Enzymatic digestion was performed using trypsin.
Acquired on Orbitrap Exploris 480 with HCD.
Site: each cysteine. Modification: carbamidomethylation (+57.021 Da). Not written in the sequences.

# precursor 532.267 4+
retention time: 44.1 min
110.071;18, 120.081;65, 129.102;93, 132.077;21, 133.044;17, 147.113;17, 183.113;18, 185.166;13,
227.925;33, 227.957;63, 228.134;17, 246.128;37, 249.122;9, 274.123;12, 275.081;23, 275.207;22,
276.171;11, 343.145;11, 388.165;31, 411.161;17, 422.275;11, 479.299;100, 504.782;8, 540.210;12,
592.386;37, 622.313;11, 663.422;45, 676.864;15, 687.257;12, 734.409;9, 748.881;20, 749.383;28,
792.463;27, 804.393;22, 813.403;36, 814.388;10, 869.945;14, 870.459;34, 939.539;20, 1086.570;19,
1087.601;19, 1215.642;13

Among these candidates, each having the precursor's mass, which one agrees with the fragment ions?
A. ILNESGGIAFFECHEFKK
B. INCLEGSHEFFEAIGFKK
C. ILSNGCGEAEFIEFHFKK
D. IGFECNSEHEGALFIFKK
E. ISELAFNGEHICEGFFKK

Answer B: INCLEGSHEFFEAIGFKK.

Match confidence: 0.99
Peak identities: H immonium (110.071), F immonium (120.081), y1-H2O (129.102), C(cam) immonium (133.044), y1 (147.113), b2 (228.134), int CL-CO (246.128), int CL (274.123), int NC (275.081), y2 (275.207), int FK (276.171), b3 (388.165), int EGSH (411.161), y3 (422.275), y4 (479.299), y5 (592.386), y6 (663.422), y11++ (676.864), y13++ (748.881), y13++ iso1 (749.383), y7 (792.463), y14-H2O++ (804.393), y14++ (813.403), y15++ (869.945), y8 (939.539), y10 (1215.642)